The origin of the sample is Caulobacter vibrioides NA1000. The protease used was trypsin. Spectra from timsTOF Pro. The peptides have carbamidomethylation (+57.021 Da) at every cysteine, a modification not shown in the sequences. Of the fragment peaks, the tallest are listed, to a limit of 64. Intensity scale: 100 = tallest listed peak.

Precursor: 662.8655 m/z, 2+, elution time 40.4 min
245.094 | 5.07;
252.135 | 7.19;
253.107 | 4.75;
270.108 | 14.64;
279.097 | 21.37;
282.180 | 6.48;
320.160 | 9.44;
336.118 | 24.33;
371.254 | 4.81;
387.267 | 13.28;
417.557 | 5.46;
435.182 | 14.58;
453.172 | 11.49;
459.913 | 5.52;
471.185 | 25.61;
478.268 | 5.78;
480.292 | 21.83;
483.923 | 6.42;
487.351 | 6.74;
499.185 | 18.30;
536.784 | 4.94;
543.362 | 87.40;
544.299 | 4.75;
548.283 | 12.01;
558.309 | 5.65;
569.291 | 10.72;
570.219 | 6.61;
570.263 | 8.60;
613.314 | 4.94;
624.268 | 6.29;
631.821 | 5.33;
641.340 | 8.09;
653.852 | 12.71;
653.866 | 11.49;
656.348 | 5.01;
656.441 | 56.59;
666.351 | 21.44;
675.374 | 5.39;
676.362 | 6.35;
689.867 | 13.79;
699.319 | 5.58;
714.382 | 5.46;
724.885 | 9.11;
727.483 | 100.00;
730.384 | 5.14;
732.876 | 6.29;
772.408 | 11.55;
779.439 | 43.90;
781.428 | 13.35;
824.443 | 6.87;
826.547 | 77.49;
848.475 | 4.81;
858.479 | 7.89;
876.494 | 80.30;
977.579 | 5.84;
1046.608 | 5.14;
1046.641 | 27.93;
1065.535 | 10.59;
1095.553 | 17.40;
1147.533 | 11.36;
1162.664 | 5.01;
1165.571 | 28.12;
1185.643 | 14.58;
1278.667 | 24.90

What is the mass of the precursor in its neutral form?
The value is 1323.716 Da, the product of (m/z − 1.00728) and 2.

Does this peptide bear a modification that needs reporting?
The answer is no.

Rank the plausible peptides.
YDGYVALGVVIR
Confidence in the match: secure

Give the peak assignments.
279.10 b2; 320.16 int. GYV; 336.12 b3; 387.27 y3; 471.19 a4; 499.19 b4; 543.36 y5; 653.87 p-18^2; 656.44 y6; 727.48 y7; 826.55 y8; 1046.64 y10
Probable second peptide in the scan: KLTAYHEGGHAIVALNVPLADPVHK, charge 4, m/z 663.37; its peaks: 480.29 y4; 666.35 y6; 779.44 y7; 876.49 y8; 1165.57 b11